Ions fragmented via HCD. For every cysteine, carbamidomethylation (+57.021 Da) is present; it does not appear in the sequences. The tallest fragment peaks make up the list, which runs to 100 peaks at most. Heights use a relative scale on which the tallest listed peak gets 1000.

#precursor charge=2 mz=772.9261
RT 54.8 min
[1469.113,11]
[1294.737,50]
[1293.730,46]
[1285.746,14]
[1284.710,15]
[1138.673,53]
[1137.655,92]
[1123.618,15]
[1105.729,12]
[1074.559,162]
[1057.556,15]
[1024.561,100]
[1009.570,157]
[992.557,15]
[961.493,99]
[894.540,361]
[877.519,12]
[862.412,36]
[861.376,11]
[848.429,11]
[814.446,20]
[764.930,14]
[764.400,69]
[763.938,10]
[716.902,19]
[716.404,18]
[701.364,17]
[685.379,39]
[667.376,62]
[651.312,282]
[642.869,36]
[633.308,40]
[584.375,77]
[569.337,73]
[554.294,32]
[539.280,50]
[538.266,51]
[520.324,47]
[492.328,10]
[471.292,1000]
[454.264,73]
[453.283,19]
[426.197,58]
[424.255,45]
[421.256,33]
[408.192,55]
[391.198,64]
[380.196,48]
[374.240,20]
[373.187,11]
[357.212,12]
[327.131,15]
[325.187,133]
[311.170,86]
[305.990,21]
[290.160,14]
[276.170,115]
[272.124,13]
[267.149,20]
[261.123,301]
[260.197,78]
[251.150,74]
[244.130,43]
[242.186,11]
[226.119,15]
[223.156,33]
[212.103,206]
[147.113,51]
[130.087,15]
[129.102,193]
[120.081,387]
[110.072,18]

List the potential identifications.
#1 [Acetyl]-AFFKDPNVIPNLK	0.99

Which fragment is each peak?
147.113 y1, 260.197 y2, 374.240 y3, 471.292 y4, 584.375 y5, 894.540 y8, 1009.570 y9, 1137.655 y10, 569.337 y10^2, 642.869 y11^2, 716.404 y12^2, 261.123 b2, 408.192 b3, 651.312 b5, 862.412 b7, 1074.559 b9, 129.102 y1-H2O, 130.087 y1-NH3, 242.186 y2-H2O, 357.212 y3-NH3, 453.283 y4-H2O, 454.264 y4-NH3, 877.519 y8-NH3, 633.308 b5-H2O, 380.196 a3, 212.103 internal PN, 244.130 internal KD, 276.170 internal FK, 311.170 internal PNV, 325.187 internal IPN, 327.131 internal DPN, 391.198 internal FKD, 424.255 internal PNVI, 426.197 internal DPNV, 538.266 internal FFKD, 120.081 immonium F, 716.902 y12^2 iso1

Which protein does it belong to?
Cilia- and flagella-associated protein 300 (CFAP300, Q9BRQ4), residues 65 to 77.

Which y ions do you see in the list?
y1, y2, y3, y4, y5, y8, y9, y10, y11 and y12.

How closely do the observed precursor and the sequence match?
Calculation gives m/z 772.9272, hence an error of -1.4 ppm.